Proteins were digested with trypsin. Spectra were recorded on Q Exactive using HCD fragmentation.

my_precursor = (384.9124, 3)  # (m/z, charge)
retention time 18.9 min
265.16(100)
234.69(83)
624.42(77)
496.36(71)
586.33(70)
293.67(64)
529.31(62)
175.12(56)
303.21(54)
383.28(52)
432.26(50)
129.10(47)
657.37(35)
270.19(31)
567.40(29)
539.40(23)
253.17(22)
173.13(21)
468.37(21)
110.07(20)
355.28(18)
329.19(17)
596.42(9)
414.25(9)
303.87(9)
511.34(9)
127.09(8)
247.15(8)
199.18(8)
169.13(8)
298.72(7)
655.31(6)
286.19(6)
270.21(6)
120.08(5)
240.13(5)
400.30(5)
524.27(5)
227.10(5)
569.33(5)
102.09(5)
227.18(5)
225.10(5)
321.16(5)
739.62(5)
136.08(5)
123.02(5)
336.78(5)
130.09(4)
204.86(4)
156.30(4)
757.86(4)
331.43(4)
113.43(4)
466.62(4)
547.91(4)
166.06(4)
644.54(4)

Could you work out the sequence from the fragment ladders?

Taking the precursor at m/z 384.9124 with its charge of 3+, we get a neutral mass of 1151.715 Da.

For the y series, read from the C-terminus and start from water plus a proton (19.018):
y1 175.12: +156.10 = R
y2 303.21: +128.09 = K
y3 432.26: +129.05 = E
y4 529.31: +97.05 = P
y5 586.33: +57.02 = G
y6 657.37: +71.04 = A
Last y ion to MH+: 495.35 = unidentified residues

b series, read from the N-terminus, beginning at a proton (1.007):
b2 270.19: +269.18 = a mass that would fit L/I + R
b3 383.28: +113.09 = L/I
b4 496.36: +113.08 = L/I
b5 567.40: +71.04 = A
b6 624.42: +57.02 = G

These steps get as far as <269.18>LLAGPEKR, leaving the gaps open. L is written for L/I.

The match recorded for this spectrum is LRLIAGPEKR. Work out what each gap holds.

LR weighs 269.185, for the gap of 269.18.
Whole peptide: calculated 1151.714 Da, measured 1151.715.

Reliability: confident, 99%
Explained peaks: 127.09 -> b2-NH3++; 175.12 -> y1; 199.18 -> int(LI-CO); 227.10 -> int(PE); 227.18 -> int(LI); 253.17 -> b2-NH3; 265.16 -> y4++; 270.19 -> b2; 286.19 -> y2-NH3; 293.67 -> y5++; 303.21 -> y2; 329.19 -> y6++; 355.28 -> a3; 383.28 -> b3; 414.25 -> y3-H2O; 432.26 -> y3; 468.37 -> a4; 496.36 -> b4; 529.31 -> y4; 539.40 -> a5; 567.40 -> b5; 586.33 -> y5; 596.42 -> a6; 624.42 -> b6; 657.37 -> y6